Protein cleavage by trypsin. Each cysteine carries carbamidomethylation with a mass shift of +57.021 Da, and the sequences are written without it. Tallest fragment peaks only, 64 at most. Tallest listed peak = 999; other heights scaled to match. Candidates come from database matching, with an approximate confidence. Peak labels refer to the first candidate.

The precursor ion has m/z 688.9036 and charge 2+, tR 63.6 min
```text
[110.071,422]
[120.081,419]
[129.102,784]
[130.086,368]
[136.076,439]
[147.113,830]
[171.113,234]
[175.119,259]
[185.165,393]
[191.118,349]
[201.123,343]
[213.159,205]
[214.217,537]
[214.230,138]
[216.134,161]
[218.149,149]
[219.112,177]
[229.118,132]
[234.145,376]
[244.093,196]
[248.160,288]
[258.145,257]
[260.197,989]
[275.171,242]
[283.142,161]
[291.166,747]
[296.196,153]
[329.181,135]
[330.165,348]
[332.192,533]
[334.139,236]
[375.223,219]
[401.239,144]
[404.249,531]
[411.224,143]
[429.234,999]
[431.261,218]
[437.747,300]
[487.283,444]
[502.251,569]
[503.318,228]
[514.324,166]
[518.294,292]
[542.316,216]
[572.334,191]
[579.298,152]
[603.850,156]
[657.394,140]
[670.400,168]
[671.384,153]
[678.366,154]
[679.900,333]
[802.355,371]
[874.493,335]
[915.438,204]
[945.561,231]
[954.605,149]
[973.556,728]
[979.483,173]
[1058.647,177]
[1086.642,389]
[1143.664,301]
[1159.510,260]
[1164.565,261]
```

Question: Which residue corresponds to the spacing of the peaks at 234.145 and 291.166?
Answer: The distance between the peaks is 57.021, which fits the residue mass of glycine (G), 57.021.

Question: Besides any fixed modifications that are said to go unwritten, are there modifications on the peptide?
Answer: Modifications to report: none.

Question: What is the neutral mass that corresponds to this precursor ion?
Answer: Evaluating 2 × (m/z − 1.00728) gives 1375.793 Da.

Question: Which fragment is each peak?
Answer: {"429.234": "b8-NH3++", "147.113": "y1+", "129.102": "y1-H2O+", "291.166": "y3+", "973.556": "b9+", "404.249": "y4+", "487.283": "b9++", "110.071": "H immonium", "185.165": "VL-CO internal", "1086.642": "b10+", "234.145": "y2+", "130.086": "y1-NH3+", "874.493": "b8+", "679.900": "parent-H2O++", "1143.664": "b11+", "437.747": "b8++", "258.145": "LGS internal", "171.113": "b2+", "945.561": "a9+", "503.318": "y5+", "213.159": "VL internal", "572.334": "b11++", "1058.647": "a10+", "216.134": "y2-H2O+", "603.850": "y11++", "678.366": "b6+", "296.196": "VPV internal", "579.298": "b5+", "954.605": "y9+"}

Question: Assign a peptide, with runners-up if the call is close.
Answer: GIHDRVPVVLGSK
Confidence: almost certain, 99%

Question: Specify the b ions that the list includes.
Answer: b2, b5, b6, b8, b9, b10 and b11.

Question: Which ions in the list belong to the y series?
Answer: y1, y2, y3, y4, y5, y9 and y11.

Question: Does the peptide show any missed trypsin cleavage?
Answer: 1 in total, after R5.